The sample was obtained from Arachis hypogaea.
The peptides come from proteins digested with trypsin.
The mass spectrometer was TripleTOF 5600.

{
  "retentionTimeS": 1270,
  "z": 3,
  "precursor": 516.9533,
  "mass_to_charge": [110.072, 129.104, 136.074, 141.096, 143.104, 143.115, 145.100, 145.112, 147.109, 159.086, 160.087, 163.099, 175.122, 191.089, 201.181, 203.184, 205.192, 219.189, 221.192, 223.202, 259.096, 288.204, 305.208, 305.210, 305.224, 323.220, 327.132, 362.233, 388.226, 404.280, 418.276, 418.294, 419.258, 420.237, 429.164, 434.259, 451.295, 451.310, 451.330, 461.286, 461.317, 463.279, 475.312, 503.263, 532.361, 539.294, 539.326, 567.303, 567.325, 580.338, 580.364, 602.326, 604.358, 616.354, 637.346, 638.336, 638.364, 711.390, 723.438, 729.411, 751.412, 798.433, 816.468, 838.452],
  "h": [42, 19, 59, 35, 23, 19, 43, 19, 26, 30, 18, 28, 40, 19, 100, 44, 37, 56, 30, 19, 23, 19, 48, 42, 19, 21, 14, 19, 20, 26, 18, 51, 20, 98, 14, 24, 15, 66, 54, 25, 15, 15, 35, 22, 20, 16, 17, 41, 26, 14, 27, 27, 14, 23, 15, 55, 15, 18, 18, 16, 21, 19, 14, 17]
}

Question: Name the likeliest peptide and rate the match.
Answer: (itraq8)-DFALSMEK(itraq8) (99%)

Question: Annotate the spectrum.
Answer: {"420.237": "b1+", "451.310": "y1+", "638.336": "b3+", "305.210": "tag ion", "567.303": "b2+", "580.364": "y2+", "751.412": "b4+", "798.433": "y4+", "711.390": "y3+", "838.452": "b5+", "539.326": "a2+"}